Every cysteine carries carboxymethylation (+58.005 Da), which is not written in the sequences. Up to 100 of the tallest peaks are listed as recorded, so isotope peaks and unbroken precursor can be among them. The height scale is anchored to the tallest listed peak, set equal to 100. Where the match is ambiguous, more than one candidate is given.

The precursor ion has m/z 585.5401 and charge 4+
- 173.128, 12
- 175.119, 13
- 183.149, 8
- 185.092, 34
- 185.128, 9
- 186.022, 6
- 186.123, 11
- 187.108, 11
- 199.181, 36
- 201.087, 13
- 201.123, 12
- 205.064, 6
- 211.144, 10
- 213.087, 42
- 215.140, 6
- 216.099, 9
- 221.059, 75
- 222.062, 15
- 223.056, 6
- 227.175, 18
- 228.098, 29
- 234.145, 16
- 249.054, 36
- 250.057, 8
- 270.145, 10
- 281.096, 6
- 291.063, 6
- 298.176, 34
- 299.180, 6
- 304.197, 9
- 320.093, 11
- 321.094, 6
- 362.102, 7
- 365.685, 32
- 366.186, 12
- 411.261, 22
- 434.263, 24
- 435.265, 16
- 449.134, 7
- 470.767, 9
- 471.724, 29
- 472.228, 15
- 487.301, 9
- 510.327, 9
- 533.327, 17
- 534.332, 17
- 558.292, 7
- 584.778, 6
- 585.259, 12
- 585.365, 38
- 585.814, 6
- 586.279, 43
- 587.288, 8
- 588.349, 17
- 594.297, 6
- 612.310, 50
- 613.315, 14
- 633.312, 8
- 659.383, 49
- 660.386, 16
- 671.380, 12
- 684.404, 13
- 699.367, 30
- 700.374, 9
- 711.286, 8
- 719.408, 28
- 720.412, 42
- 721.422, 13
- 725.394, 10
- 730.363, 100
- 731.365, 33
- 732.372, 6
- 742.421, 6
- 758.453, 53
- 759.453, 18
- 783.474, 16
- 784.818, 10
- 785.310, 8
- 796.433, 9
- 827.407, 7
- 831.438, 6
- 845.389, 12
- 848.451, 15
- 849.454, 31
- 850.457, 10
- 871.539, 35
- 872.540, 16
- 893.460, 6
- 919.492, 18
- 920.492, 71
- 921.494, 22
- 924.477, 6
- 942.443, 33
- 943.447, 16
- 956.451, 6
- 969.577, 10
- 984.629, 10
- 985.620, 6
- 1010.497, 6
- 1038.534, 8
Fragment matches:
* 234.145 = y2 +SK
* 612.310 = y6
* 725.394 = y7 +L
* 796.433 = y8 +A
* 1038.534 = y10 +NQ
* 699.367 = b7
* 956.451 = b18^2+
* 594.297 = y6-H2O
* 228.098 = b5-H2O^2+
* 613.315 = y6 isotope
* 700.374 = b7 isotope
Match: KDDGGIIICEAQNQALPSGHSK (90%)
PTMs: only the fixed ones
Formula: C97H159N29O36S
Calculated monoisotopic mass: 2338.1223 Da
Precursor error: +3.8 ppm
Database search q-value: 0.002
Organism: Callithrix jacchus
Precursor neutral mass: 2338.131 Da
Probable co-eluting peptide: SPILVATAVAAR [z=2] - y1 175.119, b2 185.092, b3 298.176, b4 411.261, y5 487.301, b5 510.327, y6 588.349, y7 659.383, y8 758.453, y9 871.539

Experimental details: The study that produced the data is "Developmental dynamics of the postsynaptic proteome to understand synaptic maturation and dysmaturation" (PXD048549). The study's record names Callithrix jacchus and Mus musculus. Sample details: health: normal; time: adult; extract: postsynaptic density fraction. Digestion of the proteins employed trypsin. Fragmentation was carried out by HCD, with Q Exactive HF-X as the instrument.